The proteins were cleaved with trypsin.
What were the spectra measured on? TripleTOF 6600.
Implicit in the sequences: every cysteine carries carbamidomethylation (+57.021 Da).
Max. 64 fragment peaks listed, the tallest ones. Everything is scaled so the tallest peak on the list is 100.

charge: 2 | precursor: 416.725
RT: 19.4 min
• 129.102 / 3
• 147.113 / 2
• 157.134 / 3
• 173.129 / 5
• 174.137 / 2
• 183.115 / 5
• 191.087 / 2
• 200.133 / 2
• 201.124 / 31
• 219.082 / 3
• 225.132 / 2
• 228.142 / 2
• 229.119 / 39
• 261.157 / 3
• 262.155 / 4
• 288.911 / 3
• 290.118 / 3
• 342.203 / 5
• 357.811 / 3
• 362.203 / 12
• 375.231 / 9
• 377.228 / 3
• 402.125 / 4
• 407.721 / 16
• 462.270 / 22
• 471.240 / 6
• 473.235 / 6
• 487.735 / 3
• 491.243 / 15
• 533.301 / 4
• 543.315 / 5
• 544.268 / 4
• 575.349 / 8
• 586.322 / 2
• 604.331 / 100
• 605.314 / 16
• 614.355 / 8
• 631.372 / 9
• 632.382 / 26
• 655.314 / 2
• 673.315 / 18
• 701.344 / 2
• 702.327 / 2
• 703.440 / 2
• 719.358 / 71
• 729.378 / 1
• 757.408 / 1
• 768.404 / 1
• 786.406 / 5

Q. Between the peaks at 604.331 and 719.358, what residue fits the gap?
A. Spacing 115.027 -> aspartate (D), residue mass 115.027.

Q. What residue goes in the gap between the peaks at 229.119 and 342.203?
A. That is a gap of 113.084, so it matches leucine or isoleucine (L/I) (residue mass 113.084).

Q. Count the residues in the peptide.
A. 7 residues long.

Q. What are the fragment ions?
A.
- y1, 147.113
- y2, 261.157
- y3, 362.203
- y4, 491.243
- y5, 604.331
- y6, 719.358
- b2, 229.119
- b3, 342.203
- b4, 471.240
- y1-H2O, 129.102
- y4-H2O, 473.235
- y5-H2O, 586.322
- y6-H2O, 701.344
- y6-NH3, 702.327
- a2, 201.124
- precursor-H2O++, 407.721

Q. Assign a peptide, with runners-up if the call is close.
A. LDLETNK
ID confidence: 99%

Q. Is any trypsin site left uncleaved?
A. None were missed.